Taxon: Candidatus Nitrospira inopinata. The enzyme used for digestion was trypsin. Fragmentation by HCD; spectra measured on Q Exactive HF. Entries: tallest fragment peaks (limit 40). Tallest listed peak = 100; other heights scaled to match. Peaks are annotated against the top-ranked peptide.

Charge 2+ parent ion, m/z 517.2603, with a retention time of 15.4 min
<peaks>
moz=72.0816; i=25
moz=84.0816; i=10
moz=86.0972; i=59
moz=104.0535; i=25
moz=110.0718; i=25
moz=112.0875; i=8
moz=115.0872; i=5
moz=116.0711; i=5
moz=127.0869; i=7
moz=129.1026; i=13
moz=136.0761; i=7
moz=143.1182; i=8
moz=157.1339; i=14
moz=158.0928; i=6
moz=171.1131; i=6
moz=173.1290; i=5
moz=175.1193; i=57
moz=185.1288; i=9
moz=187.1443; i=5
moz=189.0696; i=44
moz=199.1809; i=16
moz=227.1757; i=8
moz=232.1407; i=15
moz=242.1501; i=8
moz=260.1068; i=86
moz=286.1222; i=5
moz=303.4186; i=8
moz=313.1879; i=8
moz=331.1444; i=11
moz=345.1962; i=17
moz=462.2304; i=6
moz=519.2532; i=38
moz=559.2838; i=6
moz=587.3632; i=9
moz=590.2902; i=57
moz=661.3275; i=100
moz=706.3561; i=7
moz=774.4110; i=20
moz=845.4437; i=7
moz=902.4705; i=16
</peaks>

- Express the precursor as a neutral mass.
  1032.506 Da, where the mass equals 2 times (m/z − 1.00728).

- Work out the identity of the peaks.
  175.1193 y1, 462.2304 y4, 519.2532 y5, 590.2902 y6, 661.3275 y7, 774.4110 y8, 845.4437 y9, 902.4705 y10, 189.0696 b2, 260.1068 b3, 158.0928 y1-17, 157.1339 int AI-28, 185.1288 int AI, 242.1501 int GAI, 313.1879 int GAIA, 86.0972 immonium L/I, 104.0535 immonium M, 112.0875 immonium R-17

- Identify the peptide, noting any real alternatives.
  {"MGAIAAGATDR": "almost certain"}

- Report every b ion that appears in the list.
  b2 and b3.

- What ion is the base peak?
  m/z 661.3275 = y7; the last 7 residues (AAGATDR), charge 1+.

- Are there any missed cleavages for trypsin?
  No, none.